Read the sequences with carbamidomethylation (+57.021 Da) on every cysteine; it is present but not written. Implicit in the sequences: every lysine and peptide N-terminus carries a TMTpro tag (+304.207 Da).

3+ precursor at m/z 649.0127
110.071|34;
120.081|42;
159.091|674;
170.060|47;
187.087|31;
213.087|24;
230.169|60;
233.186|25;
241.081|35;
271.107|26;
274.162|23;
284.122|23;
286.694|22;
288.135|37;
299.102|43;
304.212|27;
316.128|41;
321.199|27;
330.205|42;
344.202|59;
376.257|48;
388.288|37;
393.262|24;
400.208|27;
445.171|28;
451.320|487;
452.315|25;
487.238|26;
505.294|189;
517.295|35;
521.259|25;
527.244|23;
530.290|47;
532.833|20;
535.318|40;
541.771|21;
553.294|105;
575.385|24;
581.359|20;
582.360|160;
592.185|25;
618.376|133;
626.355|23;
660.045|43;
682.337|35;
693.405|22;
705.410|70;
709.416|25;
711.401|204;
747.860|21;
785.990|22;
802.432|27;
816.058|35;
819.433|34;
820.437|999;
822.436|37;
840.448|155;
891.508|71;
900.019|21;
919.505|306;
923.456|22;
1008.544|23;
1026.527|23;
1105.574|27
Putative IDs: {"AEISDVWEEMK": "secure"}
Monoisotopic mass: 1944.0160 Da
Intensity explained: 71%
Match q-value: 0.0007
Source protein: Spectrin beta chain, non-erythrocytic 1 (SPTBN1, Q01082)
Protein positions: 1038-1048
Neutral mass: 1944.016 Da
Specificity: one end was not made by the enzyme
Order not shown by the fragments: A1-E2
Interpreted peaks:
110.071|34 = unknown;
120.081|42 = unknown;
159.091|674 = imm W;
170.060|47 = unknown;
187.087|31 = unknown;
213.087|24 = unknown;
230.169|60 = unknown;
233.186|25 = unknown;
241.081|35 = unknown;
271.107|26 = unknown;
274.162|23 = unknown;
284.122|23 = unknown;
286.694|22 = unknown;
288.135|37 = int WE-28;
299.102|43 = unknown;
304.212|27 = unknown;
316.128|41 = int WE;
321.199|27 = unknown;
330.205|42 = unknown;
344.202|59 = unknown;
376.257|48 = unknown;
388.288|37 = unknown;
393.262|24 = unknown;
400.208|27 = unknown;
445.171|28 = int WEE;
451.320|487 = y1;
452.315|25 = unknown;
487.238|26 = unknown;
505.294|189 = b2;
517.295|35 = unknown;
521.259|25 = unknown;
527.244|23 = unknown;
530.290|47 = unknown;
532.833|20 = unknown;
535.318|40 = unknown;
541.771|21 = unknown;
553.294|105 = unknown;
575.385|24 = unknown;
581.359|20 = unknown;
582.360|160 = y2;
592.185|25 = unknown;
618.376|133 = b3;
626.355|23 = unknown;
660.045|43 = unknown;
682.337|35 = unknown;
693.405|22 = unknown;
705.410|70 = b4;
709.416|25 = unknown;
711.401|204 = y3;
747.860|21 = unknown;
785.990|22 = unknown;
802.432|27 = b5-18;
816.058|35 = unknown;
819.433|34 = unknown;
820.437|999 = b5;
822.436|37 = y4-18;
840.448|155 = y4;
891.508|71 = a6;
900.019|21 = unknown;
919.505|306 = b6;
923.456|22 = unknown;
1008.544|23 = unknown;
1026.527|23 = y5;
1105.574|27 = b7

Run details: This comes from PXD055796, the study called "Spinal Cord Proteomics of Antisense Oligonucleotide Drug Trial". Source species: Homo sapiens. Conditions of this sample: run type: fraction series; material: spinal cord tissue; extract: high-pH reversed-phase peptide fraction; fraction: 62. Protein cleavage by trypsin. MS2 spectra: HCD, acquired on Orbitrap Astral.